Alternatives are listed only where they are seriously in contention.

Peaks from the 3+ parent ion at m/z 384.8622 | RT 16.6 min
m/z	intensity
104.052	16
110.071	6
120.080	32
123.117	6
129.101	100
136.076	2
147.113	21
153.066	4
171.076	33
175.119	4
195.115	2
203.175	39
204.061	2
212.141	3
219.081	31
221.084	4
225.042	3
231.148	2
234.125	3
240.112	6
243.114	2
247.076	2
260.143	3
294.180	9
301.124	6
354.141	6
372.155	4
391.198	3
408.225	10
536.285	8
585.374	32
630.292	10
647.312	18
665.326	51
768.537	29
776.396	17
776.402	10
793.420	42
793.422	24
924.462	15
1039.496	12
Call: IDMKEQNFK (0.99)
Elemental formula: C50H81N13O16S; Error: +0.2 ppm; Explained intensity: 64%; Bonds covered: 8 of 8; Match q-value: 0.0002; Observed mass: 1151.565 Da; Residues the ladder does not order: none
Identified fragments: 104.052: immonium M; 120.080: immonium F; 129.101: y1-H2O; 147.113: y1; 219.081: int DM-CO; 247.076: int DM; 260.143: int MK; 294.180: y2; 354.141: int EQN-H2O; 372.155: int EQN; 391.198: y3-NH3; 408.225: y3; 536.285: y4; 647.312: y5-H2O; 665.326: y5; 776.396: y6-NH3; 793.420: y6; 924.462: y7; 1039.496: y8

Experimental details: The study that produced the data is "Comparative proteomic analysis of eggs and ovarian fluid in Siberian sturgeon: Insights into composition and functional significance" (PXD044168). In terms of species, the sample is from Acipenser baerii. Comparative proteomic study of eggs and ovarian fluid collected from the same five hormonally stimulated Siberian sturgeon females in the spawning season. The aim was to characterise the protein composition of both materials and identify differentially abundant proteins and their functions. The proteins were cleaved with trypsin. Data were collected on Orbitrap Exploris 480.